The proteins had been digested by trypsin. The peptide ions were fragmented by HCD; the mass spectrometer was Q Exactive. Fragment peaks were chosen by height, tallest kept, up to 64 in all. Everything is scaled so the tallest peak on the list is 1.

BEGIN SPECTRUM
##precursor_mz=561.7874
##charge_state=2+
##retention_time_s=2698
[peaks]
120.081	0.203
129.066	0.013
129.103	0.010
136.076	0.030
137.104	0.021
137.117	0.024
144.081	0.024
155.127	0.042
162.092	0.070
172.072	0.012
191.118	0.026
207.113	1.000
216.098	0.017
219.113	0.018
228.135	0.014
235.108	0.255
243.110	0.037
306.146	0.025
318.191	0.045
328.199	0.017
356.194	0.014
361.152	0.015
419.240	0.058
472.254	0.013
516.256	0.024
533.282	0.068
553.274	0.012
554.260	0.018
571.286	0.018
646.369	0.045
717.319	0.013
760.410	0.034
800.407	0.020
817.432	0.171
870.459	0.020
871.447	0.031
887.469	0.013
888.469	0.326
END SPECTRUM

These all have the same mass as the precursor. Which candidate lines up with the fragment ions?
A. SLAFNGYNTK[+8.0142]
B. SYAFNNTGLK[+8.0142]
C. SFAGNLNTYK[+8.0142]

C, which is SFAGNLNTYK[+8.0142].

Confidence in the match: very strong, 99%
Peak labels:
120.081  Imm-F
129.066  AG internal
136.076  Imm-Y
137.117  y1-H2O
155.127  y1
172.072  GN internal
191.118  FA-CO internal
207.113  a2
216.098  NT internal
219.113  FA internal
228.135  NL internal
235.108  b2
243.110  AGN internal
306.146  b3
318.191  y2
356.194  AGNL internal
419.240  y3
516.256  y4-NH3
533.282  y4
553.274  p-NH3++
646.369  y5
760.410  y6
800.407  y7-NH3
817.432  y7
870.459  y8-H2O
871.447  y8-NH3
888.469  y8